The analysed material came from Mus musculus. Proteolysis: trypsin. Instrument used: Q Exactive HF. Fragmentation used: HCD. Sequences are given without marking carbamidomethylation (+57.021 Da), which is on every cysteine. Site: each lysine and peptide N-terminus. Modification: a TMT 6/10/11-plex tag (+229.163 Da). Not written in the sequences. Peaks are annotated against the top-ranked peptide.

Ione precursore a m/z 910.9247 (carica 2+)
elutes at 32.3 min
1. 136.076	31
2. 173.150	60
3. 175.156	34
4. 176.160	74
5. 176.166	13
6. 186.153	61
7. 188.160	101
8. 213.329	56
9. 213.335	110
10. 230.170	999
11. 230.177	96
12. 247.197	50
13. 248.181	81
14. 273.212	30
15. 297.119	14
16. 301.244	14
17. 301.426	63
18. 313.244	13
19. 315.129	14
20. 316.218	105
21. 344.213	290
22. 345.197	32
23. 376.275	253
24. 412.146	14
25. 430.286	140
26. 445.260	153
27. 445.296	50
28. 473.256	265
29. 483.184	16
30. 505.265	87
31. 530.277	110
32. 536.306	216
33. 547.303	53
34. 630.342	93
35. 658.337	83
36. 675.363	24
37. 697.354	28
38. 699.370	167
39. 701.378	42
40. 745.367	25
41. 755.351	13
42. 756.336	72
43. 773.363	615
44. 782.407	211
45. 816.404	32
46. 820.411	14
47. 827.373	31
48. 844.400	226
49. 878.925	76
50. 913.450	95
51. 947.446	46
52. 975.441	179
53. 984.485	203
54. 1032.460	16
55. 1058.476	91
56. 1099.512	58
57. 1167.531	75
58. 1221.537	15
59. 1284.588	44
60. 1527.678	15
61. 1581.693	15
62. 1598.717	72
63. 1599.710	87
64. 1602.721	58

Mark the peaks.
y1 at 376.275; y2 at 536.306; y3 at 699.370; b1 at 344.213; b2 at 473.256; b3 at 530.277; b4 at 658.337; b5 at 773.363; b6 at 844.400; b7 at 975.441; y4-CH4SO at 782.407; y5-CH4SO at 913.450; y6-CH4SO at 984.485; y7-CH4SO at 1099.512; y9-CH4SO at 1284.588; b5-H2O at 755.351; b5-NH3 at 756.336; b6-NH3 at 827.373; b8-CH4SO at 1058.476; b9-CH4SO at 1221.537; a1 at 316.218; a2 at 445.260; a4 at 630.342; a5 at 745.367; a6 at 816.404; a7 at 947.446; precursor-CH4SO++ at 878.925; int. EGQ-H2O at 297.119; int. EGQ at 315.129; immonium Y at 136.076; tag ion at 230.170

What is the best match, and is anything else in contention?
NEGQDAMM[+15.9949]YCK (probable)

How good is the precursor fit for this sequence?
Since the calculated m/z is 910.9227, the error works out to +2.2 ppm.

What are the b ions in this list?
b1, b2, b3, b4, b5, b6 and b7.

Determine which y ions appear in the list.
y1, y2 and y3.